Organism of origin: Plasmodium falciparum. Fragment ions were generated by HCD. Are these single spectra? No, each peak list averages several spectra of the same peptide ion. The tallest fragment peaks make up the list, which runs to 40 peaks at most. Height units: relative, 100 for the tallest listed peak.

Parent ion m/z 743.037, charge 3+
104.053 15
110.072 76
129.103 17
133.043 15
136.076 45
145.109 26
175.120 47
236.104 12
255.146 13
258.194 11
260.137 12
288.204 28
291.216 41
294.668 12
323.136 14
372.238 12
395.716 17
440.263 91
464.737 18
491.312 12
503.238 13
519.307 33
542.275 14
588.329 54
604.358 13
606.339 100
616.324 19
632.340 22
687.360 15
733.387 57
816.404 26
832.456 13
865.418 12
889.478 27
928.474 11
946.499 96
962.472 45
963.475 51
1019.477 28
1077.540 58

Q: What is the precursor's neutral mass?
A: 2226.089 Da, i.e. (m/z − 1.00728) × 3.

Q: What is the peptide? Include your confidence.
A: (itraq4)-INFSPSC(cam)SIMGGVTSQEIR (0.99)

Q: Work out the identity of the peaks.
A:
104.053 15 imm. M
110.072 76 none
129.103 17 none
133.043 15 imm. C(cam)
136.076 45 none
145.109 26 intact tag
175.120 47 y1
236.104 12 none
255.146 13 none
258.194 11 b1
260.137 12 none
288.204 28 y2
291.216 41 none
294.668 12 none
323.136 14 none
372.238 12 b2
395.716 17 none
440.263 91 none
464.737 18 none
491.312 12 a3
503.238 13 none
519.307 33 b3
542.275 14 none
588.329 54 b4-H2O
604.358 13 none
606.339 100 b4
616.324 19 none
632.340 22 y5
687.360 15 none
733.387 57 y6
816.404 26 none
832.456 13 y7
865.418 12 none
889.478 27 y8
928.474 11 none
946.499 96 y9
962.472 45 none
963.475 51 none
1019.477 28 b8-H2O
1077.540 58 y10

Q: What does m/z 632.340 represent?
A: Ion: y5. m/z: 632.340. Corresponds to the last 5 residues (SQEIR), charge 1+.

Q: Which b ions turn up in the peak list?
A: b1, b2, b3 and b4.

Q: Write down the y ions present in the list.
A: y1, y2, y5, y6, y7, y8, y9 and y10.